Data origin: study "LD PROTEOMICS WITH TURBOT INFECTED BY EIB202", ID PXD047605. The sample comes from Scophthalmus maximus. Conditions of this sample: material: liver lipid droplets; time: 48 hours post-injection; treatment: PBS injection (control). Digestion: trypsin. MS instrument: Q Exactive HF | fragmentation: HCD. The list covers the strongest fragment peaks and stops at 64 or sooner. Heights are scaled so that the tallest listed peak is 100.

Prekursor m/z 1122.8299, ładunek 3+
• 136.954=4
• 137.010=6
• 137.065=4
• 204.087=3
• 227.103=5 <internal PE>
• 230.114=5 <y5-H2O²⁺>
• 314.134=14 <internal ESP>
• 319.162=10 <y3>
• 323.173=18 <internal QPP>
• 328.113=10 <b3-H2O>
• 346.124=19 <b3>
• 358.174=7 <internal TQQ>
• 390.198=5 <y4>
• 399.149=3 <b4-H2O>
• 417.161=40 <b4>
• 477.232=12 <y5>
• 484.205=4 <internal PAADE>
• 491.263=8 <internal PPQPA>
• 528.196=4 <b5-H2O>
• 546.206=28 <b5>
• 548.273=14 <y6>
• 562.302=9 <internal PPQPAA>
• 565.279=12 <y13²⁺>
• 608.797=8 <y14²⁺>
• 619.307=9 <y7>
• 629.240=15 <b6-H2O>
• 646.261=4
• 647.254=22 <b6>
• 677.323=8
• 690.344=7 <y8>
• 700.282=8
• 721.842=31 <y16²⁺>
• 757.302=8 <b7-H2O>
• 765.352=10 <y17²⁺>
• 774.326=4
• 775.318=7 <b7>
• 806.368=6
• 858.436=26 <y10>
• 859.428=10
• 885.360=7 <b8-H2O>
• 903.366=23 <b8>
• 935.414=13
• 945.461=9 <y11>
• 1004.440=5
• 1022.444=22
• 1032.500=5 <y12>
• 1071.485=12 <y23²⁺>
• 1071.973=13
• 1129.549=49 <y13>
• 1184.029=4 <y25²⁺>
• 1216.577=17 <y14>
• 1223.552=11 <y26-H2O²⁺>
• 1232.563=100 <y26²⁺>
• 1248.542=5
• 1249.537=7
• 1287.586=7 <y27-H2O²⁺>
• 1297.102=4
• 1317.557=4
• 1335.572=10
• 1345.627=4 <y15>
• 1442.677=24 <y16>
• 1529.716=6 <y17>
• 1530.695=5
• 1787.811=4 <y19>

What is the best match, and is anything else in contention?
1. [+42.0106]-SSEAETQQPPQPAADEESPESPSSPAAAASAGDK | 99%

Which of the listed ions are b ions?
b3, b4, b5, b6, b7 and b8.

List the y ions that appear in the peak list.
y3, y4, y5, y6, y7, y8, y10, y11, y12, y13, y14, y15, y16, y17, y19, y23, y25 and y26.